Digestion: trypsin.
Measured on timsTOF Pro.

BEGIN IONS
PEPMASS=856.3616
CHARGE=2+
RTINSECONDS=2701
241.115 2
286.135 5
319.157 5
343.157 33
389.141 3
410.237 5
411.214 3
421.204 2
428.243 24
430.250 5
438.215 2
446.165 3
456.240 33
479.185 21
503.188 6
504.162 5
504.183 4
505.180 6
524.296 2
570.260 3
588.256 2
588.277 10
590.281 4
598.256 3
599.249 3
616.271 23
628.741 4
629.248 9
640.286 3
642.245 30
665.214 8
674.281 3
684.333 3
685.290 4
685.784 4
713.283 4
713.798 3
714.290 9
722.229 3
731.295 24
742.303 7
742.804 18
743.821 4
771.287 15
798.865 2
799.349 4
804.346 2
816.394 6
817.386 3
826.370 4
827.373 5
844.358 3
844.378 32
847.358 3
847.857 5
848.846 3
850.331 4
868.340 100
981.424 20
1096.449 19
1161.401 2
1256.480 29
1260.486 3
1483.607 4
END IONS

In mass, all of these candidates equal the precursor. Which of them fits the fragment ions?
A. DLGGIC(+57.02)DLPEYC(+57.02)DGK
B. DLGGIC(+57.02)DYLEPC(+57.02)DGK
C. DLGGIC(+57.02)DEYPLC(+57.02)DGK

A fits best.

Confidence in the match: 0.99
Peak assignments: y3 = 319.16, y4 = 479.19, y5 = 642.25, y6 = 771.29, y7 = 868.34, y8 = 981.42, y9 = 1096.45, y10 = 1256.48, y10²⁺ = 628.74, y11²⁺ = 685.29, y12²⁺ = 713.80, y13 = 1483.61, y13²⁺ = 742.30, b3 = 286.14, b4 = 343.16, b5 = 456.24, b6 = 616.27, b7 = 731.30, b8 = 844.38, y7-H2O = 850.33, b6-H2O = 598.26, b7-H2O = 713.28, b8-H2O = 826.37, a5 = 428.24, a6 = 588.28, parent-H2O²⁺ = 847.36, parent-NH3²⁺ = 847.86, int IC(+57.02)D = 389.14, int GIC(+57.02)D = 446.17, int PEYC(+57.02)D = 665.21